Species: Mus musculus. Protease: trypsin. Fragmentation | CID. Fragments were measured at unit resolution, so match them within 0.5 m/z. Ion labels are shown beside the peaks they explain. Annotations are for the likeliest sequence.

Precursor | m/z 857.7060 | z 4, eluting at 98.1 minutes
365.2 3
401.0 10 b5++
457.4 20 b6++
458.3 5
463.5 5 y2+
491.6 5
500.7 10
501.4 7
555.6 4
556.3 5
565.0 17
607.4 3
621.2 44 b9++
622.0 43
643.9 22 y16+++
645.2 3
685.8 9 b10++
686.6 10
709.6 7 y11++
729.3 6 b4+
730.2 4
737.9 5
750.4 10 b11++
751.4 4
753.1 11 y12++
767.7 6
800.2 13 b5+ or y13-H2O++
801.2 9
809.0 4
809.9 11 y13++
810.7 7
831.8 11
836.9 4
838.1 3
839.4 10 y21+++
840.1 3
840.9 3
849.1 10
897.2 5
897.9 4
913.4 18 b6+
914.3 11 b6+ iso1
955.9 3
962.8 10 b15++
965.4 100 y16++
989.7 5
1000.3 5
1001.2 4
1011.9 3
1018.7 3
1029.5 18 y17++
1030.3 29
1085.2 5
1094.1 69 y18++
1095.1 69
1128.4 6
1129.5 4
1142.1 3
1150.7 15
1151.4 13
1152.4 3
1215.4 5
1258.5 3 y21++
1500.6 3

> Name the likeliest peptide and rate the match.
1. [TMT6plex]-EIQEALSQLEEPTLISC[Carbamidomethyl]AGSTDHLLSK[TMT6plex] (0.99)

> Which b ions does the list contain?
b4, b5, b6, b9, b10, b11 and b15.